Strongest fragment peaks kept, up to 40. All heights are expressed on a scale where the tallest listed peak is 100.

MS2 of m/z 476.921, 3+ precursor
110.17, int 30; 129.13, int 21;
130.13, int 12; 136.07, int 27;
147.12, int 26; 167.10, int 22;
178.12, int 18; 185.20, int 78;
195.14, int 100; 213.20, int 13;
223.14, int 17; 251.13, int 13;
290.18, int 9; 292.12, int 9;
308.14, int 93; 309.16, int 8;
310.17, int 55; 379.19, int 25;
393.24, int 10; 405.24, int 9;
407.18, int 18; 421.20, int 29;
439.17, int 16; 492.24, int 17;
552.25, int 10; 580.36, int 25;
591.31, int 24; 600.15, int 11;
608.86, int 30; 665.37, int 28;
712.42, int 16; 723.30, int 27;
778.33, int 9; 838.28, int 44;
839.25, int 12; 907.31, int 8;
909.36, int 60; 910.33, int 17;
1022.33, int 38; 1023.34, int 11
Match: VIGHLAN(deam)GNLEYK
Posterior probability: 98%
Other contenders: none
Modifications: deamidation on N7 | Theoretical neutral mass: 1427.7409 Da | Explained intensity: 73% | Cleavages seen: 11 of 12 | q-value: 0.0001 | Order not shown by the fragments: G8-N9
Fragment assignments: {"y1-H2O": 129.13, "immonium Y": 136.07, "y1": 147.12, "a2": 185.20, "b2-H2O": 195.14, "b2": 213.20, "y2-H2O": 292.12, "y2": 310.17, "a4": 379.19, "b4": 407.18, "y3-H2O": 421.20, "y3": 439.17, "a5": 492.24, "y4": 552.25, "y10(2+)": 580.36, "b6": 591.31, "y11(2+)": 608.86, "y12(2+)": 665.37, "y6": 723.30, "y7": 838.28, "y7 13C": 839.25, "y8": 909.36, "y8 13C": 910.33, "y9": 1022.33, "y9 13C": 1023.34}

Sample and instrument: Sampled organism(s): Salmonella phage SPN3US. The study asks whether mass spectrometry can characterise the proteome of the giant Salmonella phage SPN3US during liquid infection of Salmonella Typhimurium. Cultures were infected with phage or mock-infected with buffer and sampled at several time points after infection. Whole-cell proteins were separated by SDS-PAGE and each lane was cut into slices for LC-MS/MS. Protein cleavage by trypsin. The instrument used was Orbitrap Fusion Lumos. The fragment scans are low resolution (about ±0.5 m/z).